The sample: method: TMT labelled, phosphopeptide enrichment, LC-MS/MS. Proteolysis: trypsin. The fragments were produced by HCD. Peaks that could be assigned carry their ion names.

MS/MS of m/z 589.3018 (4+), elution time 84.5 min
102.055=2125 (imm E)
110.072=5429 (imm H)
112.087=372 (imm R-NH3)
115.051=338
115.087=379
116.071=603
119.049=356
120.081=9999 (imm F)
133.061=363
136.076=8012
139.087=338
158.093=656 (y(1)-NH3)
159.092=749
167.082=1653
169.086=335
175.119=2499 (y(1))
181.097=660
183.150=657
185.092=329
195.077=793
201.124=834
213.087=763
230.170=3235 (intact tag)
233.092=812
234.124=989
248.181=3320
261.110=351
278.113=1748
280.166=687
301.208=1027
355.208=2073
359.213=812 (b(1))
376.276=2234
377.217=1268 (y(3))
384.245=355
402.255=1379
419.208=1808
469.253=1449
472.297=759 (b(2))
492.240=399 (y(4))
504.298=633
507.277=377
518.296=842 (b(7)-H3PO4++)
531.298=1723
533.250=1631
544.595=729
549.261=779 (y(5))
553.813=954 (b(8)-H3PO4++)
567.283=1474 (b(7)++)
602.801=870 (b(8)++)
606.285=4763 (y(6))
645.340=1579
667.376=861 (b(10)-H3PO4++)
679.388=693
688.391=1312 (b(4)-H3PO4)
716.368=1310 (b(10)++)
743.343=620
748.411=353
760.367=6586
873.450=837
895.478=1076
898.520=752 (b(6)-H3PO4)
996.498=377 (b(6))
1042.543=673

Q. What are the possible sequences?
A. [+229.1629]-ELFS[+79.9663]PLHALNFGIGGDTTR 0.99

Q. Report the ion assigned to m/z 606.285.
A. The signal at m/z 606.285 is annotated y(6): the last 6 residues (GGDTTR), charge 1+.